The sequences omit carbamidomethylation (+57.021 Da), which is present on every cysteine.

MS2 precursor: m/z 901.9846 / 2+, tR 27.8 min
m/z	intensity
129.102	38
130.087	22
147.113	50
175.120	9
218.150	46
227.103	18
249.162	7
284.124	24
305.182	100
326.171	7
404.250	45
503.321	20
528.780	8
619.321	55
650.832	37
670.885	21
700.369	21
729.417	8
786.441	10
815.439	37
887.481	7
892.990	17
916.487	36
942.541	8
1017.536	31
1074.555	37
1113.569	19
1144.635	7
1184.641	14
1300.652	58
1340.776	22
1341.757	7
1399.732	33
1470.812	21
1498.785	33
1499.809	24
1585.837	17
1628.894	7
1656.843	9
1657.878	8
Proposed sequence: RLYGEPVTTGPEVVSAK [high, 99%]
Elemental formula: C80H131N21O26
Precursor error: -1.5 ppm
Intensity explained: 84%
Cleavages seen: 10 of 16
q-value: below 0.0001
Taxon: Caulobacter vibrioides
Precursor neutral mass: 1801.955 Da
Ion assignments:
- 147.113: y1
- 218.150: y2
- 305.182: y3
- 404.250: y4
- 503.321: y5
- 729.417: y7
- 786.441: y8
- 887.481: y9
- 1184.641: y12
- 619.321: b5
- 815.439: b7
- 916.487: b8
- 1017.536: b9
- 1074.555: b10
- 1300.652: b12
- 650.832: b12++
- 1399.732: b13
- 700.369: b13++
- 1498.785: b14
- 1585.837: b15
- 1656.843: b16
- 129.102: y1-H2O
- 130.087: y1-NH3
- 528.780: b10-H2O++
- 892.990: prec-H2O++
- 227.103: int(EP)
- 284.124: int(GEP)
- 326.171: int(EPV)

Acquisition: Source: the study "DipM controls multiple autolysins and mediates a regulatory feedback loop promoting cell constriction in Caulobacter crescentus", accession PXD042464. The sample derives from Caulobacter vibrioides. The study maps protein interaction partners of the cell-division regulator DipM and its autolysin targets in Caulobacter crescentus by crosslinking co-immunoprecipitation and mass spectrometry. These runs belong to the SdpA-FLAG bait experiment, in which the FLAG-tagged lytic transglycosylase SdpA is compared with an untagged SdpA control strain. Experimental condition: strain: NA1000 derivative; material: cells; extract: anti-FLAG co-immunoprecipitation after formaldehyde crosslinking. Peptides were produced with trypsin as the protease. Note that the data were acquired on Q Exactive Plus with HCD fragmentation.